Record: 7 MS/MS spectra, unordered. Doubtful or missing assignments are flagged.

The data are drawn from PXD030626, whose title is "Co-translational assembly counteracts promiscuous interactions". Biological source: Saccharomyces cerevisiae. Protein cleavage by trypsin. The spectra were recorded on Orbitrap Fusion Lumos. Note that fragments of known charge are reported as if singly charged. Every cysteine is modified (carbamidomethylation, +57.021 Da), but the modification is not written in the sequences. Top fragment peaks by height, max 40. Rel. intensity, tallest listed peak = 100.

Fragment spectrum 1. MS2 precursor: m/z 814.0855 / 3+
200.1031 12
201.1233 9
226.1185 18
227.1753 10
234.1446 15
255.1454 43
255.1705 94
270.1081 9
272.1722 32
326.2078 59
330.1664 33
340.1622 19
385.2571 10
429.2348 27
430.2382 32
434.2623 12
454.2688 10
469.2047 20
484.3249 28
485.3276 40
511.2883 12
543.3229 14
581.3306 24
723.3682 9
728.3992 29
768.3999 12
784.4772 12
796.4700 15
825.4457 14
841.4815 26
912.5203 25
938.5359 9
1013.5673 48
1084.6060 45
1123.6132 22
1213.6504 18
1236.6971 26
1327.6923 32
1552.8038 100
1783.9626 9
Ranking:
1. (fo)-LLAQGETFPQNEATALFFSISK (strong, 90%)
Chemical formula: C112H170N26O35; Calculated monoisotopic mass: 2439.2322 Da; Intensity explained: 62%; Bond coverage: 15 of 21; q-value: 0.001; Organism: Saccharomyces cerevisiae
Annotated peaks:
mz,ion
200.1031,int AQ
201.1233,int SI
226.1185,int PQ
227.1753,a(2)
234.1446,y(2)
255.1705,b(2)
326.2078,b(3)
340.1622,int PQN
434.2623,y(4)
454.2688,b(4)
469.2047,int PQNE
511.2883,b(5)
581.3306,y(5)
723.3682,b(7)-H2O
728.3992,y(6)
841.4815,y(7)
912.5203,y(8)
1013.5673,y(9)
1084.6060,y(10)
1213.6504,y(11)
1327.6923,y(12)
1552.8038,y(14)

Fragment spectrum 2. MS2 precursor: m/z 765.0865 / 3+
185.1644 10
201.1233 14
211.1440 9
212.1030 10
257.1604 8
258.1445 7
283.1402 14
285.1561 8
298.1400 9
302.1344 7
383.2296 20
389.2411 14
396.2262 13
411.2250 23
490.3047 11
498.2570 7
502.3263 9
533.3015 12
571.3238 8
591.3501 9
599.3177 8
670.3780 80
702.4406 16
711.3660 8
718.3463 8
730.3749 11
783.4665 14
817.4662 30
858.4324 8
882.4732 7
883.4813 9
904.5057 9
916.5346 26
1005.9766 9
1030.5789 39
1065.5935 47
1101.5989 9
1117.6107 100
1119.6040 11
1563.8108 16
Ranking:
1. LNGLFALPGMVNPGQLPPSLEK with an M+1 precursor (strong, 90%)
Chemical formula: C105H170N26O29S; Calculated monoisotopic mass: 2291.2348 Da; Intensity explained: 38%; Bond coverage: 6 of 21; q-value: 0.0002; Organism: Saccharomyces cerevisiae
Annotated peaks:
mz,ion
257.1604,a(3)
258.1445,y(2)-H2O
283.1402,int PGQ
285.1561,b(3)
383.2296,y(7)-H2O²⁺
389.2411,y(3)
396.2262,int PGQL
533.3015,y(10)²⁺
599.3177,b(6)-NH3
670.3780,y(6)
783.4665,y(7)
1065.5935,y(10)
1563.8108,y(15)

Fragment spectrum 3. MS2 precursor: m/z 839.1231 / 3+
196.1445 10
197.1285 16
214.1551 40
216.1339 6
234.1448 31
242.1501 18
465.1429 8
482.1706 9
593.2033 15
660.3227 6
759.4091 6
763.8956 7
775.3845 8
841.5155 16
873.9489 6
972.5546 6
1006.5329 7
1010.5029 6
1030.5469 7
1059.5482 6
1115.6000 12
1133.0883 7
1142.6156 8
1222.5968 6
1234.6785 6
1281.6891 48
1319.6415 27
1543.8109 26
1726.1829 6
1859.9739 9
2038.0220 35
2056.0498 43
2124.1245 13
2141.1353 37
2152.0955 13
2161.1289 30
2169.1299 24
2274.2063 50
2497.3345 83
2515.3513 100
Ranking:
1. QIITTVLLNVTPPDMPGINLISK and a calcium ion in place of two protons (+37.947 Da), position not fixed by the fragments (strong, 90%)
Organism: Saccharomyces cerevisiae
Annotated peaks:
mz,ion
214.1551,a(2)
216.1339,y(2)-H2O
234.1448,y(2)
242.1501,b(2)
660.3227,y(12)²⁺
841.5155,y(8)
873.9489,y(16)²⁺
972.5546,y(9)
1030.5469,y(19)²⁺
1222.5968,y(11)
1319.6415,y(12)
1543.8109,b(14)
1859.9739,y(17)
2038.0220,b(19)-H2O
2056.0498,b(19)
2141.1353,a(20)
2152.0955,b(20)-NH3
2161.1289,y(20)
2169.1299,b(20)
2274.2063,y(21)
2515.3513,prec

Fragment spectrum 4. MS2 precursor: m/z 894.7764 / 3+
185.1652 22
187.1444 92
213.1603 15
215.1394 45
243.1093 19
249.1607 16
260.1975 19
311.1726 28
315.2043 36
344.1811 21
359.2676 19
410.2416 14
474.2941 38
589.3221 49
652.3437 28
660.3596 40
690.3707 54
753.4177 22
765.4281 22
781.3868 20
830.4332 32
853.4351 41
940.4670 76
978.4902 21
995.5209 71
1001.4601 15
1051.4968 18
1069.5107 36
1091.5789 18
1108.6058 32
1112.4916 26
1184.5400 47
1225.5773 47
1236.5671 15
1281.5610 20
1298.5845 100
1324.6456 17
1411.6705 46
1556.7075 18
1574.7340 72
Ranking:
1. TIEPVNVNQIYINDESYTN(deam)DVLK (very strong, 99%)
Chemical formula: C118H184N28O43; Calculated monoisotopic mass: 2681.3072 Da; Intensity explained: 79%; Bond coverage: 16 of 22; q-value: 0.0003; Organism: Saccharomyces cerevisiae
Annotated peaks:
mz,ion
185.1652,int VL-CO
187.1444,a(2)
213.1603,int VL
215.1394,b(2)
243.1093,int NQ
260.1975,y(2)
311.1726,int PVN
344.1811,b(3)
359.2676,y(3)
410.2416,int PVNV
474.2941,y(4)
589.3221,y(5)
652.3437,int PVNVNQ
690.3707,y(6)
753.4177,b(7)
853.4351,y(7)
940.4670,y(8)
978.4902,b(9)-NH3
995.5209,b(9)
1051.4968,y(9)-H2O
1069.5107,y(9)
1091.5789,b(10)-NH3
1108.6058,b(10)
1184.5400,y(10)
1281.5610,y(11)-NH3
1298.5845,y(11)
1411.6705,y(12)
1556.7075,y(13)-H2O
1574.7340,y(13)

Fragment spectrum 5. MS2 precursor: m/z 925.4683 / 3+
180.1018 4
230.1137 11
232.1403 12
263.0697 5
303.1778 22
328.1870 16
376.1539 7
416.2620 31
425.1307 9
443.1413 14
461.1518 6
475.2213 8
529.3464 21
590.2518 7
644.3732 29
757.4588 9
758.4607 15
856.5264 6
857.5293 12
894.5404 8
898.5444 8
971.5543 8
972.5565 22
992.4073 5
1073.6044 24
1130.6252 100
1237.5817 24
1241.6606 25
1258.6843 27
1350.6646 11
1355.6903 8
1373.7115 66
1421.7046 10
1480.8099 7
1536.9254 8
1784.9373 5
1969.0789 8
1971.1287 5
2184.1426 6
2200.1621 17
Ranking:
1. EDDTITMFDILNSQEKPIVLNKPN (weak, 60%)
Annotated peaks:
mz,ion
230.1137,y(2)
443.1413,b(4)-H2O
461.1518,b(4)
894.5404,y(8)
1480.8099,y(13)
1969.0789,y(17)
2184.1426,y(19)-NH3

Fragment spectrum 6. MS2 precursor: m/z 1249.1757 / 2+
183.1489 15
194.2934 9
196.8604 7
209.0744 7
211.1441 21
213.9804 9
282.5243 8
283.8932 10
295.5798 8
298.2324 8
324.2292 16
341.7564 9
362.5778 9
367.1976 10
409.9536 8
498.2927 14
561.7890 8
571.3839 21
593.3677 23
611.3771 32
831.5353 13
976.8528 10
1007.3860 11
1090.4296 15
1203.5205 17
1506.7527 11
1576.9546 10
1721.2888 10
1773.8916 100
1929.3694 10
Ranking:
1. PLISSLLPGIDDESNDFLPLTLK (strong, 90%)
Chemical formula: C114H185N25O37; Calculated monoisotopic mass: 2496.3363 Da; Intensity explained: 55%; Bond coverage: 7 of 22; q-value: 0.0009; Organism: Saccharomyces cerevisiae
Annotated peaks:
mz,ion
183.1489,a(2)
211.1441,b(2)
324.2292,b(3)
498.2927,b(5)
571.3839,y(5)
593.3677,b(6)-H2O
611.3771,b(6)
831.5353,y(7)
1773.8916,y(16)

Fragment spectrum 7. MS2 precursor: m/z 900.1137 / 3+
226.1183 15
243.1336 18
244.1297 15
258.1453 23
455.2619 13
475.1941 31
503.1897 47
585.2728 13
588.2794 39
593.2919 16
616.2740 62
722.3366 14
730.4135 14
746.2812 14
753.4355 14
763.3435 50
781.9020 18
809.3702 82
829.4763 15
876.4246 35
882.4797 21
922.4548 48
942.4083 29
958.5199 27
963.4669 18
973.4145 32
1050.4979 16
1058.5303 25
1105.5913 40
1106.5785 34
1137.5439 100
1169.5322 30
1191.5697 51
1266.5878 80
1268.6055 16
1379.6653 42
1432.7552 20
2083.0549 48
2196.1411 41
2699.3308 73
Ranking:
1. YSDHIFLSLDKLESQISEW(diox)VEK (strong, 90%)
Chemical formula: C122H184N28O41; Calculated monoisotopic mass: 2697.3174 Da; Intensity explained: 68%; Bond coverage: 13 of 21; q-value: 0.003; Organism: Saccharomyces cerevisiae
Annotated peaks:
mz,ion
243.1336,int LE
244.1297,int DK
258.1453,y(2)-H2O
475.1941,a(4)
503.1897,b(4)
588.2794,a(5)
593.2919,y(4)
616.2740,b(5)
722.3366,y(5)
763.3435,b(6)
809.3702,y(6)
876.4246,b(7)
922.4548,y(7)
963.4669,b(8)
1058.5303,b(9)-H2O
1137.5439,y(9)
1191.5697,b(10)
1266.5878,y(10)
1379.6653,y(11)
1432.7552,b(12)
2083.0549,y(17)
2196.1411,y(18)